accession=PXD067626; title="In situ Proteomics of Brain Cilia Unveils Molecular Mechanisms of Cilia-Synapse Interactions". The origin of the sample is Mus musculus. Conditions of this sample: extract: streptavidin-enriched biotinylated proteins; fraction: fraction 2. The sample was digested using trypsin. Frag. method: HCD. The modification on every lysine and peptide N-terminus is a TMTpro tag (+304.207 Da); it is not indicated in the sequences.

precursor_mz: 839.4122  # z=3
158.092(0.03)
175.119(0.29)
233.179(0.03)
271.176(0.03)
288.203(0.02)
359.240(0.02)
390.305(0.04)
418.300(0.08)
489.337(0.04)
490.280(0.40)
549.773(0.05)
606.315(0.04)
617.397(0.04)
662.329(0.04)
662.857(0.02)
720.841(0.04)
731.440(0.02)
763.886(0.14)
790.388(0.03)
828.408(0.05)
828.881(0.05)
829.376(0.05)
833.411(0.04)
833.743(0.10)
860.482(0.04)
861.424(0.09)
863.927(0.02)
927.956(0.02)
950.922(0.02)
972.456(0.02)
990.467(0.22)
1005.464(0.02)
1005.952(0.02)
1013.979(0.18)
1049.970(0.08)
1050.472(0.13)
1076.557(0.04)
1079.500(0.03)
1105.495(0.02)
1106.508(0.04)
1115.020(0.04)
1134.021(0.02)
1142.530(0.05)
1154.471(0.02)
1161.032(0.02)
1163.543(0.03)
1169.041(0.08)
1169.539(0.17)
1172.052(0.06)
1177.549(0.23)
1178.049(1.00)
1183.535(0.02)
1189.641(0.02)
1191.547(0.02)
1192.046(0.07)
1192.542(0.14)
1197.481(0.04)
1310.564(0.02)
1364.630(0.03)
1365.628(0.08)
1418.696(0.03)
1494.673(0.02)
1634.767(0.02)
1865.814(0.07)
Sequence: unassigned
Precursor neutral mass: 2515.215 Da